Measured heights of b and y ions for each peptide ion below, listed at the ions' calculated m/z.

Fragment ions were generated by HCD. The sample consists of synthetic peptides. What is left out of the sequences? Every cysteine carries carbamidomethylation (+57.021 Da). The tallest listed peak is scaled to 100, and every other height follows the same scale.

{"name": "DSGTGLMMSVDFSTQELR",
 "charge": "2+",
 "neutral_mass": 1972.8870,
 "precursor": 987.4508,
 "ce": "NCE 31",
 "x": [175.119, 288.203, 418.157, 531.241, 662.281, 733.384, 880.452, 995.479, 1094.548, 1181.580, 1312.620, 1443.661, 1613.766],
 "abundance": [22, 30, 20, 24, 13, 23, 75, 84, 38, 100, 97, 96, 18],
 "ion": ["y1", "y2", "b5", "b6", "b7", "y6", "y7", "y8", "y9", "y10", "y11", "y12", "y14"]}

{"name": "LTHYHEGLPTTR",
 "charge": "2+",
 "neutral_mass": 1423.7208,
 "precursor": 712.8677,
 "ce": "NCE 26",
 "x": [175.119, 352.198, 474.267, 515.261, 537.272, 605.802, 644.373, 652.320, 656.326, 773.415, 781.363, 910.474, 951.468, 1073.537],
 "abundance": [8, 32, 28, 20, 16, 100, 32, 16, 32, 28, 16, 56, 16, 44],
 "ion": ["y1", "b3", "y4", "b4", "y9 2+", "y10 2+", "y6", "b5", "y11 2+", "y7", "b6", "y8", "b8", "y9"]}

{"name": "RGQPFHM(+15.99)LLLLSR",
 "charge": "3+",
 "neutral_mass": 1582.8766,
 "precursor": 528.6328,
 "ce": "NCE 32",
 "x": [175.119, 220.124, 262.151, 342.188, 362.188, 375.235, 435.706, 488.319, 492.248, 499.794, 548.790, 586.310, 601.403, 605.332, 621.855, 714.487, 723.369, 861.523, 998.582],
 "abundance": [20, 2, 8, 39, 100, 22, 62, 56, 27, 14, 17, 88, 69, 3, 3, 72, 22, 22, 3],
 "ion": ["y1", "b4 2+", "y2", "b3", "b6 2+", "y3", "b7 2+", "y4", "b8 2+", "y8 2+", "b9 2+", "b5", "y5", "b10 2+", "y10 2+", "y6", "b6", "y7", "y8"]}

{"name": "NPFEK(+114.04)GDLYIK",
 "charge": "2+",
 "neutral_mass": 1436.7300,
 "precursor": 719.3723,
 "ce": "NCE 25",
 "x": [147.113, 212.103, 260.197, 359.171, 423.260, 475.769, 488.214, 536.344, 540.290, 589.777, 613.824, 646.320, 651.371, 662.351, 708.393, 730.352, 787.373, 902.400, 950.531, 1015.484, 1079.573, 1178.548, 1226.642, 1291.632],
 "abundance": [14, 7, 12, 11, 8, 2, 8, 13, 1, 3, 45, 4, 3, 100, 27, 10, 1, 6, 19, 4, 20, 9, 12, 8],
 "ion": ["y1", "b2", "y2", "b3", "y3", "y7 2+", "b4", "y4", "y8 2+", "b9 2+", "y9 2+", "b10 2+", "y5", "y10 2+", "y6", "b5", "b6", "b7", "y7", "b8", "y8", "b9", "y9", "b10"]}

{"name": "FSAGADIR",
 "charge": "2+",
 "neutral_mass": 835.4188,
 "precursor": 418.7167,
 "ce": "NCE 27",
 "x": [175.119, 235.108, 288.203, 301.666, 403.230, 474.267, 531.289, 602.326, 689.358],
 "abundance": [5, 25, 67, 2, 5, 6, 46, 100, 69],
 "ion": ["y1", "b2", "y2", "y6 2+", "y3", "y4", "y5", "y6", "y7"]}

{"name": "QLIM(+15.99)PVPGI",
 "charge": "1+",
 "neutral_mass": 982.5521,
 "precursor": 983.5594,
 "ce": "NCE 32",
 "x": [242.150, 286.176, 355.234, 385.245, 482.297, 502.269, 599.322, 629.333, 698.391],
 "abundance": [21, 100, 37, 3, 7, 30, 5, 4, 9],
 "ion": ["b2", "y3", "b3", "y4", "y5", "b4", "b5", "y6", "b6"]}

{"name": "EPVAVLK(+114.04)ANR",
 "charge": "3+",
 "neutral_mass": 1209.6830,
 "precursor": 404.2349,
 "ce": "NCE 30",
 "x": [175.119, 289.162, 301.672, 358.214, 360.199, 397.208, 407.748, 443.267, 492.801, 496.277, 602.337, 715.421, 814.489, 885.526],
 "abundance": [13, 20, 20, 52, 100, 3, 10, 5, 1, 3, 55, 42, 9, 5],
 "ion": ["y1", "y2", "y4 2+", "y5 2+", "y3", "b4", "y6 2+", "y7 2+", "y8 2+", "b5", "y4", "y5", "y6", "y7"]}

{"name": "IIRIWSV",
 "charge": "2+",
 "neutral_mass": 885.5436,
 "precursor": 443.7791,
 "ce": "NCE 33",
 "x": [118.086, 205.118, 227.175, 383.277, 496.361, 660.383, 682.440, 769.472, 773.467],
 "abundance": [62, 55, 8, 64, 36, 100, 55, 41, 88],
 "ion": ["y1", "y2", "b2", "b3", "b4", "y5", "b5", "b6", "y6"]}

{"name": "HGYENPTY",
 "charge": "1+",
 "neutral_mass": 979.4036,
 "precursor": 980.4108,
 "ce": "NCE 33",
 "x": [195.088, 283.129, 358.151, 380.182, 487.194, 601.237, 698.289, 799.337],
 "abundance": [49, 9, 31, 27, 49, 100, 11, 9],
 "ion": ["b2", "y2", "b3", "y3", "b4", "b5", "b6", "b7"]}

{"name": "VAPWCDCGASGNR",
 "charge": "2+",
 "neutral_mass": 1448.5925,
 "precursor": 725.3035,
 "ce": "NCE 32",
 "x": [171.113, 175.119, 268.166, 346.183, 433.215, 498.685, 504.252, 561.274, 591.724, 640.251, 675.769, 721.305, 836.332, 996.362, 1182.442, 1279.494],
 "abundance": [4, 3, 2, 3, 7, 3, 3, 9, 12, 100, 8, 23, 26, 74, 24, 16],
 "ion": ["b2", "y1", "b3", "y3", "y4", "y9 2+", "y5", "y6", "y10 2+", "y11 2+", "y12 2+", "y7", "y8", "y9", "y10", "y11"]}

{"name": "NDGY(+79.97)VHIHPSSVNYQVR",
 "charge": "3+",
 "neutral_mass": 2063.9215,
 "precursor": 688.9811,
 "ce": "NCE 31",
 "x": [175.119, 230.077, 287.099, 402.246, 525.272, 530.128, 565.309, 593.802, 679.352, 718.873, 766.256, 768.408, 778.421, 832.349, 865.453, 889.922, 918.433, 952.485, 975.947, 1016.399, 1049.537, 1186.596, 1299.680],
 "abundance": [21, 28, 3, 3, 54, 12, 11, 18, 32, 33, 8, 42, 13, 3, 25, 16, 80, 27, 25, 7, 100, 37, 8],
 "ion": ["y1", "b2", "b3", "y3", "y9 2+", "b4", "y4", "y10 2+", "y5", "y12 2+", "b6", "y13 2+", "y6", "b14 2+", "y7", "y14 2+", "y15 2+", "y8", "y16 2+", "b8", "y9", "y10", "y11"]}

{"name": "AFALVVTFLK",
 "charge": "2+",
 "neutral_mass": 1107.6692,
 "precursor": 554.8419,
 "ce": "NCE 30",
 "x": [147.113, 219.113, 260.197, 290.150, 403.234, 407.265, 502.302, 508.313, 607.381, 706.450, 819.534, 890.571, 1037.639],
 "abundance": [7, 87, 7, 76, 10, 12, 5, 22, 50, 82, 53, 100, 3],
 "ion": ["y1", "b2", "y2", "b3", "b4", "y3", "b5", "y4", "y5", "y6", "y7", "y8", "y9"]}